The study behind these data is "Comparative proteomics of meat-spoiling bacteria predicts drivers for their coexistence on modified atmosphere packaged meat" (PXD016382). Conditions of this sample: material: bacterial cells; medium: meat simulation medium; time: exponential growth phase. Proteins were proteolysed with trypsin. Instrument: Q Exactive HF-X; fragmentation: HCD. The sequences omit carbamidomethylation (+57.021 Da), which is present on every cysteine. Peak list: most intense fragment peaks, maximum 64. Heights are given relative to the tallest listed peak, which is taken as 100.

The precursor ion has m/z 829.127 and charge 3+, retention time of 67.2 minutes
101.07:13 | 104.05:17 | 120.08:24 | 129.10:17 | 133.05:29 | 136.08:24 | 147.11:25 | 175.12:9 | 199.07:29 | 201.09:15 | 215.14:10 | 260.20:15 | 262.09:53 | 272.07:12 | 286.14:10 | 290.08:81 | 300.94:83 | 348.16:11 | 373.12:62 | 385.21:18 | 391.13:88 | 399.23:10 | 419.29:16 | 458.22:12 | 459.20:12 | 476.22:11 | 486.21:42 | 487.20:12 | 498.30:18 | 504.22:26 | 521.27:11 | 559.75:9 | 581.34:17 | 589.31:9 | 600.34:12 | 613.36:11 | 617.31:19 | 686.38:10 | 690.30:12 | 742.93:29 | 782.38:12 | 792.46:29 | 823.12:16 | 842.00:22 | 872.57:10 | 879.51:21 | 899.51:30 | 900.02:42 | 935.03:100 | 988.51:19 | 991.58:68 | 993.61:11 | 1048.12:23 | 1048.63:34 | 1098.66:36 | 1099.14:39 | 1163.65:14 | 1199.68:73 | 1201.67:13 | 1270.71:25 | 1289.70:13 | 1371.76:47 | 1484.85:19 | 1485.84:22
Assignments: {"y1 +K": 147.11, "y2 +L": 260.20, "y7": 872.57, "y10 +PDD": 1199.68, "y10 2+": 600.34, "y11 +A": 1270.71, "y12 +T": 1371.76, "y12 2+": 686.38, "y13 +L": 1484.85, "y13 2+": 742.93, "y14 2+ +V": 792.46, "y15 2+ +V": 842.00, "y16 2+ +D": 899.51, "y17 2+ +A": 935.03, "y18 2+ +L": 991.58, "y19 2+ +L": 1048.12, "y20 2+ +T": 1098.66, "b2 +CE": 290.08, "b3 +T": 391.13, "b4 +L": 504.22, "b5 +L": 617.31, "y1-H2O": 129.10, "b2-H2O": 272.07, "b3-H2O": 373.12, "b4-H2O": 486.21, "a1": 133.05, "a2": 262.09, "a4": 476.22, "a5": 589.31, "precursor-H2O 3+": 823.12, "int. TL": 215.14, "int. ADV": 286.14, "int. ADVV": 385.21, "y16 2+ 13C": 900.02}
Ranking:
1. CETLLADVVLTAPDDLRETLLK, confident, 99%
Modified residues: only the fixed ones; Calculated mass: 2484.3145 Da; Share of listed intensity explained: 67%; Bonds covered: 14 of 21